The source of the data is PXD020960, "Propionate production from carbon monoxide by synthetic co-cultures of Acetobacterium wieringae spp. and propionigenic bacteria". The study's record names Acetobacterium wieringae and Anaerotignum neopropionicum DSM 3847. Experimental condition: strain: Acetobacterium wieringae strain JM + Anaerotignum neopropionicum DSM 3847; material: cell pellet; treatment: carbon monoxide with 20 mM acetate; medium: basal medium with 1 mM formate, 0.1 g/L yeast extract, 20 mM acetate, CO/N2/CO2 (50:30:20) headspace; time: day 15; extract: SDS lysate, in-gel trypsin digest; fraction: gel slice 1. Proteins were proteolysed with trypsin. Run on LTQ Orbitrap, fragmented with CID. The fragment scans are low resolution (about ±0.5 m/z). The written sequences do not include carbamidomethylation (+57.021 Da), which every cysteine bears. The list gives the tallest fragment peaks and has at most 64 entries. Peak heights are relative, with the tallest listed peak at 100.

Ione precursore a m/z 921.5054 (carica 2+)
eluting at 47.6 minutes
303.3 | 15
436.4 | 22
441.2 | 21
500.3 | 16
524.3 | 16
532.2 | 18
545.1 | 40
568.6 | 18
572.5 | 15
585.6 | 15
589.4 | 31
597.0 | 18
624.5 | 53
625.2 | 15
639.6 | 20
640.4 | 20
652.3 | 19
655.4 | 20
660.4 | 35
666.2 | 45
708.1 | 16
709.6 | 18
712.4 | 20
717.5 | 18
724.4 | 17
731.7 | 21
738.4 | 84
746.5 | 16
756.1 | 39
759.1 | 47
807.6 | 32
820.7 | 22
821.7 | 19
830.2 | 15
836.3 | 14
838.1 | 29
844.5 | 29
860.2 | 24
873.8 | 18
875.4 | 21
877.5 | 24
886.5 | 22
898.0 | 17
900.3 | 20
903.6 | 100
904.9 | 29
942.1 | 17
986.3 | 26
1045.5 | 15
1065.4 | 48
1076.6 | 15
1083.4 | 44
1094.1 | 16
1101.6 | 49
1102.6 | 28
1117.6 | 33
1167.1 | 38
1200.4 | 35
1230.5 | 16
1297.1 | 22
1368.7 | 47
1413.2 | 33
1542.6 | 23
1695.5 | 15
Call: EAVENVVDNITLADLVK (probable)
Modifications: none
Molecular formula: C80H136N20O29
Monoisotopic mass: 1840.9782 Da
Intensity explained: 21%
Backbone bonds with an ion: 6 of 16
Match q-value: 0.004
Matched peaks:
y10: 1101.6
b10-H2O: 1065.4
y7: 759.1
b10: 1083.4
y5: 545.1
y11: 1200.4
y10 iso1: 1102.6
y9: 986.3
y14: 1542.6
b6-NH3: 625.2